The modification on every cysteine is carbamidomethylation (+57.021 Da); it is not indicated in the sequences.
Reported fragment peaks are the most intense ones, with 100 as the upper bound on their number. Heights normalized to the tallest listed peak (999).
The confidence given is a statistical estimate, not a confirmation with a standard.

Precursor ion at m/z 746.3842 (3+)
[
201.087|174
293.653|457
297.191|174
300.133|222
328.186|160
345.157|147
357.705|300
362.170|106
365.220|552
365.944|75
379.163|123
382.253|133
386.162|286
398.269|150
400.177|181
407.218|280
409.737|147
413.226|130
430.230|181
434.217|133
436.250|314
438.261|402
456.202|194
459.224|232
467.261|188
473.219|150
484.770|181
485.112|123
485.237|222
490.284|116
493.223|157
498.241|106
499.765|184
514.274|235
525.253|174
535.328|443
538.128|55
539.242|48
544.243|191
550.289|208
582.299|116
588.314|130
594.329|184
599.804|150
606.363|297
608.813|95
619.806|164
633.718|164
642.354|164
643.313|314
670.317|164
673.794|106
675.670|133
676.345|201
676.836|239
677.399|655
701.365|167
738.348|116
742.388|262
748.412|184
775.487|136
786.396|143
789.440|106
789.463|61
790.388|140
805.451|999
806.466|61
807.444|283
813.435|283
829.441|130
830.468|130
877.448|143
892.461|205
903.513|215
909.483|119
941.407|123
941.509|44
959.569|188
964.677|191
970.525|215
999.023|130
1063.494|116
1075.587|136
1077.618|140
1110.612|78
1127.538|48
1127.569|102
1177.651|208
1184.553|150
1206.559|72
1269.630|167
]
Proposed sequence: LGVGMQGVAQGEAAYQAAVAFAK
Estimated confidence: 99%
Mods: none
Mass error: -0.1 ppm
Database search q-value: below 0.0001
Protein's organism: Caulobacter vibrioides
Observed mass: 2236.131 Da
Annotation: 345.157 internal GVGM; 365.220 y3; 436.250 y4; 484.770 y9^2; 535.328 y5; 606.363 y6; 643.313 b7; 677.399 y7; 742.388 b8; 805.451 y8; 813.435 b9; 1110.612 y11; 1127.538 b12; 1269.630 b14

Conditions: The sample was taken from Caulobacter vibrioides NA1000. Experimental condition: strain: NA1000; material: whole cells. Proteolysis was carried out with trypsin. Note that the instrument was timsTOF Pro.